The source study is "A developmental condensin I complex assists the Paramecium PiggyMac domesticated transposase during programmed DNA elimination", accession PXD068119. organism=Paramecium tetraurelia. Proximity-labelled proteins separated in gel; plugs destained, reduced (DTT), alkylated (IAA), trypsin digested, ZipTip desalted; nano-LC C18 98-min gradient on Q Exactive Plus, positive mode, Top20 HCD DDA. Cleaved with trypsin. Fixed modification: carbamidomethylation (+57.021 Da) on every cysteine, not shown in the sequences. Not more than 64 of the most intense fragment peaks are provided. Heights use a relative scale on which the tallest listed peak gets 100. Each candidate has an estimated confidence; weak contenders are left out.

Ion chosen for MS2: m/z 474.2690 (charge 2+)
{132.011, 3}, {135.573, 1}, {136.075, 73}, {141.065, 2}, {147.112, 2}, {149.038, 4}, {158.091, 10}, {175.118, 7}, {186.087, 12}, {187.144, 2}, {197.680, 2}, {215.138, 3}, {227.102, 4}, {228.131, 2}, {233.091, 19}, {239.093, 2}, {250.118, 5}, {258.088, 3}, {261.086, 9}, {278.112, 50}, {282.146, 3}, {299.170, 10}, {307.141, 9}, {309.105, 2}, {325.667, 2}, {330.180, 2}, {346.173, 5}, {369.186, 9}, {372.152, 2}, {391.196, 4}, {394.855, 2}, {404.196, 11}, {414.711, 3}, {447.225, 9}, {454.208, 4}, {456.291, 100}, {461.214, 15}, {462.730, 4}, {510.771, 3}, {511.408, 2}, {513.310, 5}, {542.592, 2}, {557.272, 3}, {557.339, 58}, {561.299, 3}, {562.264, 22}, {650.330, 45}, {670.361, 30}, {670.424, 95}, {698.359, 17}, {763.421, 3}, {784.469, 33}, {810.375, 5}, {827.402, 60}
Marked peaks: 136.075 = imm Y | 158.091 = y1-NH3 | 175.118 = y1 | 187.144 = int. LT-CO | 215.138 = int. LT | 228.131 = int. NL | 250.118 = a2 | 261.086 = b2-NH3 | 278.112 = b2 | 391.196 = b3 | 456.291 = y4 | 557.339 = y5 | 670.424 = y6 | 784.469 = y7
Likeliest peptide: YNLTPLAR
Reliability: confident, 99%
Chemical formula: C43H70N12O12
Precursor error: -0.2 ppm
Cleavages seen: 5 of 7
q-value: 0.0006
Neutral mass: 946.523 Da
Order not shown by the fragments: P5-A7